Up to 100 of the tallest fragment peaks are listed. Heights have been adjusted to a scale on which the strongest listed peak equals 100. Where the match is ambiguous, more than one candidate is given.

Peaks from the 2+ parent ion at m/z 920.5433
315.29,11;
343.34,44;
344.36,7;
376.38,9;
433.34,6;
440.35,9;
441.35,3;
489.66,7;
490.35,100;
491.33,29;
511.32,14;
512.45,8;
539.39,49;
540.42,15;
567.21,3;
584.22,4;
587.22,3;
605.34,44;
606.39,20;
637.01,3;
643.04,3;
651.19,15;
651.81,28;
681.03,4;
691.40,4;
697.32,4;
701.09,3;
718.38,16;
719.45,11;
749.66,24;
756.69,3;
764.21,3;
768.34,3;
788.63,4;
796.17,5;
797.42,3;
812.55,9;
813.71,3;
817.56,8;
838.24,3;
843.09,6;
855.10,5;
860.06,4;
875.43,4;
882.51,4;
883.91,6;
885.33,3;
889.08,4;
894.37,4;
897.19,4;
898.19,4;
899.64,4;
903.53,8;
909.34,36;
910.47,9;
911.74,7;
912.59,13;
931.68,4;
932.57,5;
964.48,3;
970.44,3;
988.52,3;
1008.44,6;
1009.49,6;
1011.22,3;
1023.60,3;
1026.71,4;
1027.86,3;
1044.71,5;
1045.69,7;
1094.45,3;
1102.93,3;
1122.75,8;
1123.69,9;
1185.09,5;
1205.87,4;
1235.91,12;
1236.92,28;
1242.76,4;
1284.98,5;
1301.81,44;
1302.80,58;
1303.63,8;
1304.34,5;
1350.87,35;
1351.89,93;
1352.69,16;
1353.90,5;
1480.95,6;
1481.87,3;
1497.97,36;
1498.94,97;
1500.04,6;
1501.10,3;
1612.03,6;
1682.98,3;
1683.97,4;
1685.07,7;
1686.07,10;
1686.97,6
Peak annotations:
376.38  y_1
433.34  y_2
490.35  y_3
605.34  y_4
718.38  y_5
817.56  y_6
931.68  y_7
1044.71  y_8
1301.81  y_10
651.81  y_10²⁺
1497.97  y_12
749.66  y_12²⁺
343.34  b_1
440.35  b_2
539.39  b_3
909.34  b_6
1023.60  b_7
1122.75  b_8
1235.91  b_9
1350.87  b_10
1026.71  y_8-H2O
1480.95  y_12-NH3
315.29  a_1
511.32  a_3
441.35  b_2+i
491.33  y_3+i
540.42  b_3+i
606.39  y_4+i
910.47  b_6+i
1027.86  y_8-H2O+i
1481.87  y_12-NH3+i
Top candidate: (+229.16)-LPVPC(+57.02)LNVLN(+0.98)GGK(+229.16)
How sure: 0.99
Mods: a TMT 6/10/11-plex tag on the N-terminus, carbamidomethylation on C5, deamidation on N10 and a TMT 6/10/11-plex tag on K13
Theoretical neutral mass: 1839.0694 Da
From protein: phosphopyruvate hydratase (PAPYR_1396, A0SNX4)
Residues: 144-156
Protein's organism: Paratrimastix pyriformis
Residues whose order the peaks leave open: P4-C5

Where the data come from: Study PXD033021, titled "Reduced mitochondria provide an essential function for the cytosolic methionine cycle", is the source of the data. The material is from Paratrimastix pyriformis. Conditions of this sample: material: cells; tmt channels: differential centrifugation subcellular fractions (LOPIT). The proteins had been digested by trypsin. Acquisition details: instrument Orbitrap Fusion, fragmentation CID. Fragment m/z values are accurate only to about 0.5.